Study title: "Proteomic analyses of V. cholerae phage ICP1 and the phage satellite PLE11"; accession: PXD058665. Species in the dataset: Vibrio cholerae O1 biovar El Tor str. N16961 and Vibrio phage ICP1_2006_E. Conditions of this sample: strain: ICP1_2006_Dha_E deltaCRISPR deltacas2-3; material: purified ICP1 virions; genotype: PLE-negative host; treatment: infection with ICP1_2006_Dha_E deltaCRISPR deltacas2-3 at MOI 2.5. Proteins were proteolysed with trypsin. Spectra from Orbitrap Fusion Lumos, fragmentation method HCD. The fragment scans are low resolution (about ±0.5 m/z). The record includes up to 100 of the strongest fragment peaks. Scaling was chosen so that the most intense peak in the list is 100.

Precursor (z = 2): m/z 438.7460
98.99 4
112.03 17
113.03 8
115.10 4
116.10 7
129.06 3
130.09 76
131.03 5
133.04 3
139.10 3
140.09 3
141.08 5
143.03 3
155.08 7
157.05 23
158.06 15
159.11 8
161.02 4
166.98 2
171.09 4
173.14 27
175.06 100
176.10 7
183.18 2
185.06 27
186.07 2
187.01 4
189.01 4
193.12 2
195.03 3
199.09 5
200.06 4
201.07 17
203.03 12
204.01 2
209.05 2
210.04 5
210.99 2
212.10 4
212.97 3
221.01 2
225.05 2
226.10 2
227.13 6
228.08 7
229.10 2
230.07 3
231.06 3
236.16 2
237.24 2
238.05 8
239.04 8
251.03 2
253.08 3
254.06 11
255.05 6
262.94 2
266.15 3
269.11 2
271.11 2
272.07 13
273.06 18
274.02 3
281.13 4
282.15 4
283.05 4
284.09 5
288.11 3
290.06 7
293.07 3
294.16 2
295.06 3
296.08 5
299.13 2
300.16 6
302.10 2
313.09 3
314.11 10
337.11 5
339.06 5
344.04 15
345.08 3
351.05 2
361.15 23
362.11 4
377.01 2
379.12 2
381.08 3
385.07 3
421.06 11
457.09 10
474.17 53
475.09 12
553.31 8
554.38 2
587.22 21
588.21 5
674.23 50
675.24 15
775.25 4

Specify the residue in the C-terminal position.
Arginine (R).

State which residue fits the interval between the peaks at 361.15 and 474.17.
Measured gap 113.02 versus residue mass 113.08: a match to leucine or isoleucine (L/I).

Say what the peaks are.
y3+ +ADR 361.15
y4+ +L 474.17
y4++ 238.05
y6+ +SI 674.23
y7+ +T 775.25
b2+ +TT 203.03
y1-H2O+ 157.05
y3-NH3+ 344.04
y4-NH3+ 457.09
b2-H2O+ 185.06
b4-H2O+ 385.07
y1+ or a2+ 175.06
b3-H2O+ or y2-H2O+ 272.07
y2-NH3+ or b3-NH3+ 273.06
y5+ or b6+ 587.22
y3+ isotope 362.11
y4+ isotope 475.09
y6+ isotope 675.24

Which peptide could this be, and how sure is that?
TTSILADR, secure

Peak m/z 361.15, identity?
You are looking at y3+ at m/z 361.15, which corresponds to the last 3 residues (ADR), charge 1+.